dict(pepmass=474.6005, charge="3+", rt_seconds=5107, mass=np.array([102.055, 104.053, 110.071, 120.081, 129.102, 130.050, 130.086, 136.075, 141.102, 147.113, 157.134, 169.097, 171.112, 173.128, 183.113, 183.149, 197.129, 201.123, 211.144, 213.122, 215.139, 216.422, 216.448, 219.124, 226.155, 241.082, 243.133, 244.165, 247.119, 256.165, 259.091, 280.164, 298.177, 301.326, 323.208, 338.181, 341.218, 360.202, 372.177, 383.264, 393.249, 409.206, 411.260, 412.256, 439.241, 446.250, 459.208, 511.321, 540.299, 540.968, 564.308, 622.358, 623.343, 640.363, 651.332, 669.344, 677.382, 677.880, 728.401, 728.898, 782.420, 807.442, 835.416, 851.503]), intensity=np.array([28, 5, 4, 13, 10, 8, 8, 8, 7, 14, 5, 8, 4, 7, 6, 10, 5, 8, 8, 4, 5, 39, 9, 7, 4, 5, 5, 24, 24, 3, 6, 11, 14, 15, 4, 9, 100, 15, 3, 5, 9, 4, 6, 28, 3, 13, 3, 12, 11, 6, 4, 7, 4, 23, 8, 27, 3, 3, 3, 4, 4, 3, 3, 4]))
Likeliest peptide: PLSIEEIEVAPPK (confidence 0.99)
Modified residues: none | Mass error: -1.2 ppm | Bonds covered: 11 of 12 | Protein: Alcohol dehydrogenase class-3 (Adh5, P28474) | Protein positions: 19-31 | Neutral mass: 1420.780 Da | Order not shown by the fragments: P1-L2
Peaks accounted for: imm. E 102.06, y1-H2O 129.10, y1-NH3 130.09, internal AP-CO 141.10, y1 147.11, internal AP 169.10, y3++ 171.11, internal LS-CO 173.13, internal LS-H2O 183.11, a2 183.15, internal LS 201.12, b2 211.14, internal IE-CO 215.14, y2-H2O 226.16, internal EE-H2O 241.08, internal IE 243.13, y2 244.17, y5++ 256.17, internal EE 259.09, b3-H2O 280.16, b3 298.18, y3-H2O 323.21, y3 341.22, internal IEE 372.18, a4 383.26, b4-H2O 393.25, b4 411.26, y4 412.26, internal SIEE 459.21, y5 511.32, b5 540.30, y6-H2O 622.36, y6-NH3 623.34, y6 640.36, b6-H2O 651.33, b6 669.34, b7 782.42

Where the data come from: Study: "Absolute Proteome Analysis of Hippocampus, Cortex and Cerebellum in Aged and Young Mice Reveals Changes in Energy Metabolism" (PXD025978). In terms of species, the sample is from Mus musculus. Conditions of this sample: strain: C57BL/10J; extract: SDS lysate, MED FASP LysC and trypsin digest. Digested with trypsin. The spectra come from Q Exactive HF, and fragmentation was by HCD.